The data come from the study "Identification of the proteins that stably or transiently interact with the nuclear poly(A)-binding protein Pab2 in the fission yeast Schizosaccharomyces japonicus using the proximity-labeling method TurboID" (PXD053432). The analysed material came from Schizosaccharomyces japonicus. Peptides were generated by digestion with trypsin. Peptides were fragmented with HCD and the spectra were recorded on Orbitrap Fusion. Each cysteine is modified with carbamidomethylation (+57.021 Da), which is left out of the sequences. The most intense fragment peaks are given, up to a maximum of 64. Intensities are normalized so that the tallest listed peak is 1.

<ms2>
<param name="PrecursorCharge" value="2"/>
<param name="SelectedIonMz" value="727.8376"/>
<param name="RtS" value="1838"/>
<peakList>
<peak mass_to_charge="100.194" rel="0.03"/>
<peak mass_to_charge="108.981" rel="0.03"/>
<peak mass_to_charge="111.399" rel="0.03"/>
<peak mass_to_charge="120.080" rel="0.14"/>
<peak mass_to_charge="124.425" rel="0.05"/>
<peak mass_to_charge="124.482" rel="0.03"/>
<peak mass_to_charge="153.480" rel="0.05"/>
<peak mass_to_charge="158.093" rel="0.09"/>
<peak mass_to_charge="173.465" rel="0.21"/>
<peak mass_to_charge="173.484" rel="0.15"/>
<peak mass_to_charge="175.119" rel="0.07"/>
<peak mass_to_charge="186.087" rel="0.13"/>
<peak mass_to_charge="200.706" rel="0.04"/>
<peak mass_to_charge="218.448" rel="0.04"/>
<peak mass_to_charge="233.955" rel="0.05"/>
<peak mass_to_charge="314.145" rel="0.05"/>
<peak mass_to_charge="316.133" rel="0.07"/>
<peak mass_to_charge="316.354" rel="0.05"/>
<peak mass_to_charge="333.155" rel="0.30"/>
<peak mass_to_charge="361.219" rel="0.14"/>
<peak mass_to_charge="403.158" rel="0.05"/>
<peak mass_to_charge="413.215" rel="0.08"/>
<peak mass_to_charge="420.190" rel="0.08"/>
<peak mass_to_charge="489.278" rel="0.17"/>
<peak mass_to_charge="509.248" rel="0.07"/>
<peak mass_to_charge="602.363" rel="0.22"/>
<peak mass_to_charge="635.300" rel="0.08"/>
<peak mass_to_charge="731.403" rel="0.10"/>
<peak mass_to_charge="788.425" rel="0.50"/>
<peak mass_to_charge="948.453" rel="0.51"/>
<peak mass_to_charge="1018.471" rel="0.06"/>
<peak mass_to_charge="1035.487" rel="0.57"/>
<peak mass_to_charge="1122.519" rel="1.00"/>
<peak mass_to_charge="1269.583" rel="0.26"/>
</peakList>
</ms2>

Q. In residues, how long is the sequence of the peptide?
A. 13 residues.

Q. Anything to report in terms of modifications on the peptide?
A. None.

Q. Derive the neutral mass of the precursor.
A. The neutral mass is 1453.661 Da, from (m/z − 1.00728) × 2.

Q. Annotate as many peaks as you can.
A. Imm-F (120.080), a2 (158.093), y1 (175.119), b2 (186.087), b3-NH3 (316.133), b3 (333.155), y3 (361.219), b4-NH3 (403.158), b4 (420.190), y4 (489.278), y5 (602.363), y11²⁺ (635.300), y6 (731.403), y7 (788.425), y8 (948.453), y9 (1035.487), y10 (1122.519), y11 (1269.583)

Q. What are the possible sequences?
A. NAFSSCGEIQSVR
Assignment confidence: 0.99